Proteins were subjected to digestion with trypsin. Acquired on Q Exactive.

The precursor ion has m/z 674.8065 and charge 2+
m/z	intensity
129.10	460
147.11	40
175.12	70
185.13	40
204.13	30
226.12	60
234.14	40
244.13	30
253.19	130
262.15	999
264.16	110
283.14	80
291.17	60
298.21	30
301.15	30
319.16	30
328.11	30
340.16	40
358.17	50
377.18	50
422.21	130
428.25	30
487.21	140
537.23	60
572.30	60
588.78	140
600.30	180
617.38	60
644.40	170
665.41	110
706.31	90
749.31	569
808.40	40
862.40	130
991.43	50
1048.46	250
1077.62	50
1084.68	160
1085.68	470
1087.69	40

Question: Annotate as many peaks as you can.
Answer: 749.31 (y7), 129.10 (y1-H2O), 1048.46 (y10), 600.30 (b6), 487.21 (b5), 588.78 (y11^2), 422.21 (y4), 862.40 (y8), 283.14 (b3-H2O), 291.17 (y3), 537.23 (y5), 572.30 (a6), 358.17 (b4), 147.11 (y1), 234.14 (y2), 340.16 (b4-H2O), 301.15 (b3), 328.11 (PDD internal), 428.25 (KGEI internal)

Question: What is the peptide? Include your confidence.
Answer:
* GDKGEIPDDMGSK | 0.99

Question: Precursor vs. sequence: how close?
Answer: The expected m/z is 674.8061, making the error +0.6 ppm.

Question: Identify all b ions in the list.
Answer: b3, b4, b5 and b6.

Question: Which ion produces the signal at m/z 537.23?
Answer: For m/z 537.23, the assignment is y5: the last 5 residues (DMGSK), charge 1+.